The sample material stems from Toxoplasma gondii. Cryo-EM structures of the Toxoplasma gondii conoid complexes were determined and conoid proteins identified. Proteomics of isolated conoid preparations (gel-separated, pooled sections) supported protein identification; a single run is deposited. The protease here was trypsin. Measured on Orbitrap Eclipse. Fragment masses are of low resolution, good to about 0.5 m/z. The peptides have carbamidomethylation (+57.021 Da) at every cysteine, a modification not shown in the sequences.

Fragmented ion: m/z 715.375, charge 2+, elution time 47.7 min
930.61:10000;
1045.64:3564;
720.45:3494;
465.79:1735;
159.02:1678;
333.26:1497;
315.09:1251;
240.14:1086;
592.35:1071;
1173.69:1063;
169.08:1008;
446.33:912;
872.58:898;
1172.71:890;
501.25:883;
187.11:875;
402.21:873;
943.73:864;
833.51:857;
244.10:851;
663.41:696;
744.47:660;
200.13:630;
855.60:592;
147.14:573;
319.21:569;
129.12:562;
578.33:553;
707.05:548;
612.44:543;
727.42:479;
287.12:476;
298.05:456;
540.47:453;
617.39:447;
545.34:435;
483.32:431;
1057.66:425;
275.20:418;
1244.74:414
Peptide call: ASVDNAQQAVIWK
Estimated confidence: 0.99
Chemical formula: C63H100N18O20
Intensity explained: 22%
Backbone bonds with an ion: 9 of 12
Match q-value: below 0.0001
Protein: Adaptor complexes medium subunit family protein (TGME49_230920, A0A125YFX8)
Location: 507-519
Protein's organism: Toxoplasma gondii
Neutral mass: 1428.735 Da
Order not fixed by the main ion series: A1-V3, Q8-A9
Peak labels:
930.61:10000 [unknown];
1045.64:3564 [unknown];
720.45:3494 [unknown];
465.79:1735 [unknown];
159.02:1678 [unknown];
333.26:1497 [y2];
315.09:1251 [unknown];
240.14:1086 [b3-H2O];
592.35:1071 [unknown];
1173.69:1063 [unknown];
169.08:1008 [unknown];
446.33:912 [y3];
872.58:898 [y7];
1172.71:890 [y10];
501.25:883 [unknown];
187.11:875 [unknown];
402.21:873 [unknown];
943.73:864 [y8];
833.51:857 [unknown];
244.10:851 [unknown];
663.41:696 [unknown];
744.47:660 [y6];
200.13:630 [unknown];
855.60:592 [y7-NH3];
147.14:573 [y1];
319.21:569 [unknown];
129.12:562 [y1-H2O];
578.33:553 [unknown];
707.05:548 [unknown];
612.44:543 [unknown];
727.42:479 [y6-NH3];
287.12:476 [unknown];
298.05:456 [unknown];
540.47:453 [unknown];
617.39:447 [unknown];
545.34:435 [y4];
483.32:431 [unknown];
1057.66:425 [y9];
275.20:418 [unknown];
1244.74:414 [unknown]